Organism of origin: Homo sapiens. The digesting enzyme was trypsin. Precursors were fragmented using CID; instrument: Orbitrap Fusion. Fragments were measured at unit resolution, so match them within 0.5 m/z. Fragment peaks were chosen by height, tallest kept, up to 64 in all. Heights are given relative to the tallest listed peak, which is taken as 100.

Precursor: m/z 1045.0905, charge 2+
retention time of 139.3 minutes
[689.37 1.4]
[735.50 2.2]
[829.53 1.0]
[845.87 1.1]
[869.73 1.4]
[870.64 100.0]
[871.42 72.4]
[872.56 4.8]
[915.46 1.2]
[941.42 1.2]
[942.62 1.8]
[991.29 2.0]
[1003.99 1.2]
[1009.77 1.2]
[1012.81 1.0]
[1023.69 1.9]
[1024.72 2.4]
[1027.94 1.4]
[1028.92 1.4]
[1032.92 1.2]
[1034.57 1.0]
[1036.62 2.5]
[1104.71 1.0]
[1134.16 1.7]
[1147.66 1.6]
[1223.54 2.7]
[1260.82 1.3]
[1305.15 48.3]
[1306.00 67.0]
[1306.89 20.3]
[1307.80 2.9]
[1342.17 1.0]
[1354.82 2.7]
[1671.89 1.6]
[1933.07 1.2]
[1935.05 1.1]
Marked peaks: 735.50 = b4, 829.53 = y7, 1034.57 = b7, 1147.66 = b8, 1260.82 = b9, 1354.82 = y12
Call: (+304.21)-LTTDNANILLQIDNAR, probability 85%
Mods: a TMTpro tag on the N-terminus; Theoretical neutral mass: 2088.1500 Da; Precursor mass error: +7.9 ppm; Bonds covered: 4 of 15; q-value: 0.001; Taxon: Homo sapiens; Precursor neutral mass: 2088.166 Da; Peptide ends: one end was not made by the enzyme; Residues whose order the peaks leave open: L1-D4, N5-N7, L10-R16